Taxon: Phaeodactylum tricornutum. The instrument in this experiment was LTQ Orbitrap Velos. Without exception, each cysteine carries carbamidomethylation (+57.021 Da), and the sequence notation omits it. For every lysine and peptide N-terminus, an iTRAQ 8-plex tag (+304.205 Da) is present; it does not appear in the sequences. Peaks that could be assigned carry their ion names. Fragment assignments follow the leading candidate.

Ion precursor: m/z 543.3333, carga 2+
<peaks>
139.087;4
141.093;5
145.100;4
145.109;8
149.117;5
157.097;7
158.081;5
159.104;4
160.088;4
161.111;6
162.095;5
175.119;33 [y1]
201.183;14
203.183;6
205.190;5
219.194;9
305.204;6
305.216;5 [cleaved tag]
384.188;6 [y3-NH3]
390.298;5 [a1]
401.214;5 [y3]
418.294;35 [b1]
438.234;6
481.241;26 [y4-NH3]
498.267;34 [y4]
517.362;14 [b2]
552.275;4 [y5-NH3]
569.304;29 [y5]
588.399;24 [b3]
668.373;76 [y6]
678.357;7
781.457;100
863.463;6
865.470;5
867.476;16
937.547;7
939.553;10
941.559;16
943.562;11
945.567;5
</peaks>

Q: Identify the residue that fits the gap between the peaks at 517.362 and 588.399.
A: With a residue mass of 71.037, alanine (A) matches the gap of 71.037.

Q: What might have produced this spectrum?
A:
1. IVAPPER | 99%

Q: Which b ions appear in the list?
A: b1, b2 and b3.

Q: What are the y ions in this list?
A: y1, y3, y4, y5 and y6.

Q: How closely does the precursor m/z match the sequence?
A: The calculated m/z comes out at 543.3347, for an error of -2.5 ppm.